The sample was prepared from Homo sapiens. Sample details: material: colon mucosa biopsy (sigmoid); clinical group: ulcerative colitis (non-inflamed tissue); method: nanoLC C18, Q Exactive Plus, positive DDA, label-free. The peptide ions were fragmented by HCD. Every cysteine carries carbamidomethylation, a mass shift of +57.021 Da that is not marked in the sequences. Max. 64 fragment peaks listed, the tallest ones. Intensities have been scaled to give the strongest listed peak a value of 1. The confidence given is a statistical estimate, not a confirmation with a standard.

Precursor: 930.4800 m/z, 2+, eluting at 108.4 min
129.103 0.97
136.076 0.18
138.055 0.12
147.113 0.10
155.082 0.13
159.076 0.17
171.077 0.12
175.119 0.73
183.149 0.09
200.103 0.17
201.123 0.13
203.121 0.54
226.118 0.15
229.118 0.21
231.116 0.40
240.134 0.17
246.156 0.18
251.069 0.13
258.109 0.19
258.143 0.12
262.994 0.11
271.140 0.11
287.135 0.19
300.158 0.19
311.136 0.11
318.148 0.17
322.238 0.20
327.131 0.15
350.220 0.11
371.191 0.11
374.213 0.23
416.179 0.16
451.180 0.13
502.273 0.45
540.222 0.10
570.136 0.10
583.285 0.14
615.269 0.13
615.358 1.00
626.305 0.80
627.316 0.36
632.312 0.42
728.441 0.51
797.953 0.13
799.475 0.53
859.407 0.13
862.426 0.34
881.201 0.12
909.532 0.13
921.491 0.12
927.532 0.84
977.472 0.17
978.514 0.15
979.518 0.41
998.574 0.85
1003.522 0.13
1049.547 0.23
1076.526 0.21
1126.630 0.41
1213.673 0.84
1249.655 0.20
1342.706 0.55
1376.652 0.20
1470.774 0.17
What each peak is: 175.12 -> y1 +R, 246.16 -> y2 +A, 374.21 -> y3 +Q, 502.27 -> y4 +Q, 615.36 -> y5 +L, 728.44 -> y6 +I, 799.48 -> y7 +A, 927.53 -> y8 +Q, 998.57 -> y9 +A, 1126.63 -> y10 +Q, 1213.67 -> y11 +S, 1342.71 -> y12 +E, 1470.77 -> y13 +Q, 231.12 -> b2 +MV, 318.15 -> b3 +S, 203.12 -> a2, 159.08 -> SA internal, 200.10 -> AQ internal, 240.13 -> VSA-18 internal, 258.11 -> QE internal, 258.14 -> VSA internal, 271.14 -> AQA internal, 287.14 -> SAQ internal, 416.18 -> SAQE internal
Peptide call: MVSAQESQAQAILQQAR as its M+1 isotope (prob. 0.90)
Mods: none
Theoretical neutral mass: 1857.9367 Da
Matched intensity: 54%
Backbone bonds with an ion: 15 of 16
From protein: Collagen alpha-1(V) chain (COL5A1, P20908)
Location: 538-554
Protein's organism: Homo sapiens
Precursor neutral mass: 1858.945 Da (M+1 peak)
Residues whose order the peaks leave open: M1-V2